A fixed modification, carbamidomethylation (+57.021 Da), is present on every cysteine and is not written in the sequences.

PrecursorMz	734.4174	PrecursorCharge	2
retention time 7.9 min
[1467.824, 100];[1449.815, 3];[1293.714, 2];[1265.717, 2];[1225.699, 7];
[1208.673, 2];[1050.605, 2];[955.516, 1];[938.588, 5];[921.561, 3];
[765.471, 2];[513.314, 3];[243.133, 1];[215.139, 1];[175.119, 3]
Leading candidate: LESAEGVLRPGAIR
P(correct): 90%
Modifications: none; Precursor error: -0.2 ppm; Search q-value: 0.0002; Observed mass: 1466.820 Da; Order not shown by the fragments: L1-E2, S3-E5, G6-R9, P10-I13
Fragment annotation: y1 +R = 175.119; y5 = 513.314; y9 = 938.588; y12 +SAE = 1225.699; b2 +LE = 243.133; b9 = 955.516; b13 = 1293.714; y7-NH3 = 765.471; y9-NH3 = 921.561; y10-NH3 = 1050.605; y12-NH3 = 1208.673; a2 = 215.139; a13 = 1265.717; precursor = 1467.824

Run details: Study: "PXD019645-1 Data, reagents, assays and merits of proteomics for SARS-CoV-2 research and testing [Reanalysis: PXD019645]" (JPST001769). Proteins were cut into peptides with trypsin. Source instrument: Orbitrap Fusion Lumos.